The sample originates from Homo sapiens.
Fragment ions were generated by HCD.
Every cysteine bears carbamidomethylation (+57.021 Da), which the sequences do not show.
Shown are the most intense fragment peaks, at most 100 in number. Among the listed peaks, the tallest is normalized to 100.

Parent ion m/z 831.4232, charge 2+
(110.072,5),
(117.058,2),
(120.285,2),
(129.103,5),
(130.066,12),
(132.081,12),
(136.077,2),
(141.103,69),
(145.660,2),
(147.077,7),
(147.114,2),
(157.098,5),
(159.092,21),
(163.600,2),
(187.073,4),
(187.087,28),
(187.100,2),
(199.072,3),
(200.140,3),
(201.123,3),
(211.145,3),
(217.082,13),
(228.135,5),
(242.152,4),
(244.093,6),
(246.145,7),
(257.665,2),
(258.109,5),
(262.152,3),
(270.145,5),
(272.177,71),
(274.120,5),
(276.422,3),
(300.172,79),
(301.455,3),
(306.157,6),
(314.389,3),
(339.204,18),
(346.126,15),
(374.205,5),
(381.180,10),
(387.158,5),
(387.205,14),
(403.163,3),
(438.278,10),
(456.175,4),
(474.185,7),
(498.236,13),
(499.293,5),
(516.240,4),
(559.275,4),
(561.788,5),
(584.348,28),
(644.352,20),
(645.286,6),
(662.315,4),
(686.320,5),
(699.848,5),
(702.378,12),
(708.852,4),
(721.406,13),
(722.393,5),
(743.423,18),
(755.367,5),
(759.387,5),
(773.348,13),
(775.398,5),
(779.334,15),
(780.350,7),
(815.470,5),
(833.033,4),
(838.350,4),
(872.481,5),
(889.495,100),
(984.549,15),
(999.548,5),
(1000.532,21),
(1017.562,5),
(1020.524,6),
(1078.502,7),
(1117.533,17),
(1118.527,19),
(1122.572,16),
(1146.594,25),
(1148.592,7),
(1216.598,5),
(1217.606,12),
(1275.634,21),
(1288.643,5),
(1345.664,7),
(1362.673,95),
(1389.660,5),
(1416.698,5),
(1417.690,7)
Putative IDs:
1) LWSEEQPAHPLQVGA | very high
Modified residues: none
Elemental formula: C75H112N20O23
Error: +6.6 ppm
Source protein: Thioredoxin domain-containing protein 15 (TXNDC15, Q96J42)
Location: 42-56
Order taken from the database: L1-W2, P7-A8, P10-L11, G14-A15
Identified fragments: imm(H) 110.07, int VG-CO 129.10, y2 147.08, int VG 157.10, imm(W) 159.09, int SE-H2O 199.07, int PL 211.15, int SE 217.08, y3-H2O 228.14, int LQ 242.15, y3 246.15, int EQ 258.11, a2 272.18, int WS 274.12, b2 300.17, int PAH 306.16, int PLQ 339.20, int SEE 346.13, y4 374.21, b3 387.21, int WSE 403.16, int SEEQ 474.19, b4-H2O 498.24, b4 516.24, y6 584.35, int PAHPLQ 644.35, b5 645.29, b12-H2O++ 699.85, b12++ 708.85, y7 721.41, b6 773.35, y9 889.50, y10-NH3 1000.53, y10 1017.56, b9 1078.50, y11 1146.59, y12 1275.63, b11 1288.64, y13-NH3 1345.66, y13 1362.67, b12 1416.70, b12 isotope 1417.69